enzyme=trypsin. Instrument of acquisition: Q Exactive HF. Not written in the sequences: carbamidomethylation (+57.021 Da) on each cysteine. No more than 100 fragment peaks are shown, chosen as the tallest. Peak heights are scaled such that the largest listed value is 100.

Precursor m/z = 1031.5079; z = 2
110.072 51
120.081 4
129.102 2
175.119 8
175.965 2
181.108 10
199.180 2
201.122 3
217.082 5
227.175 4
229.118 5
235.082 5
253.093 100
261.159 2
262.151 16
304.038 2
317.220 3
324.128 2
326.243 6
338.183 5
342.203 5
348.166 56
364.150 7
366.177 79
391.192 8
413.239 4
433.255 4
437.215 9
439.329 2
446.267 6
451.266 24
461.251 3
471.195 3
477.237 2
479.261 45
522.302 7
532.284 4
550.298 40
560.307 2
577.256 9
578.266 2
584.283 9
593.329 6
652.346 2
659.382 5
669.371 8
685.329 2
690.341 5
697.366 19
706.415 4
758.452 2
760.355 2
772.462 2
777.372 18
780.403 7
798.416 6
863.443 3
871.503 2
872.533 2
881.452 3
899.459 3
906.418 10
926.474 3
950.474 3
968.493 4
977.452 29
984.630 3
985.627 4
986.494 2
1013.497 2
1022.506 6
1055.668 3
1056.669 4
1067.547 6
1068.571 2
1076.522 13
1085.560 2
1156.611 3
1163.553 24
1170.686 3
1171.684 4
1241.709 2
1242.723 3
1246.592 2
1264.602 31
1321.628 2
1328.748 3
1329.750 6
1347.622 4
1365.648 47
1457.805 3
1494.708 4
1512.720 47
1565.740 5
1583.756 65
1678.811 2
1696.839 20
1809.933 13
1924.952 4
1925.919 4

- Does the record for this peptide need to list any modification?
  No.

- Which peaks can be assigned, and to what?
  110.072 -> immonium H, 120.081 -> immonium F, 175.119 -> y1, 199.180 -> int(LI-CO), 201.122 -> int(SL), 217.082 -> int(ES), 227.175 -> int(LI), 229.118 -> int(DL), 235.082 -> b2-H2O, 253.093 -> b2, 262.151 -> y2, 338.183 -> a3, 342.203 -> int(DLI), 348.166 -> b3-H2O, 366.177 -> b3, 391.192 -> y3, 413.239 -> int(DLIA), 451.266 -> a4, 461.251 -> b4-H2O, 479.261 -> b4, 522.302 -> a5, 532.284 -> b5-H2O, 550.298 -> b5, 577.256 -> y5, 669.371 -> a6, 690.341 -> y6, 697.366 -> b6, 777.372 -> y7, 780.403 -> b7-H2O, 798.416 -> b7, 881.452 -> b8-H2O, 899.459 -> b8, 906.418 -> y8, 977.452 -> y9, 986.494 -> b9, 1022.506 -> precursor-H2O^2+, 1067.547 -> b10-H2O, 1076.522 -> y10, 1085.560 -> b10, 1163.553 -> y11, 1246.592 -> y12-H2O, 1264.602 -> y12, 1365.648 -> y13, 1494.708 -> y14-H2O, 1512.720 -> y14, 1565.740 -> y15-H2O, 1583.756 -> y15, 1696.839 -> y16, 1809.933 -> y17, 1924.952 -> y18

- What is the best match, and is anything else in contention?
  HDLIAFTTSVAESLGEESR (near certain)

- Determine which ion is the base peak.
  That peak, m/z 253.093, is b2: the first 2 residues (HD), charge 1+.

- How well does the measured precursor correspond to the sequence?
  Referenced to the computed m/z of 1031.5080, the error is -0.1 ppm.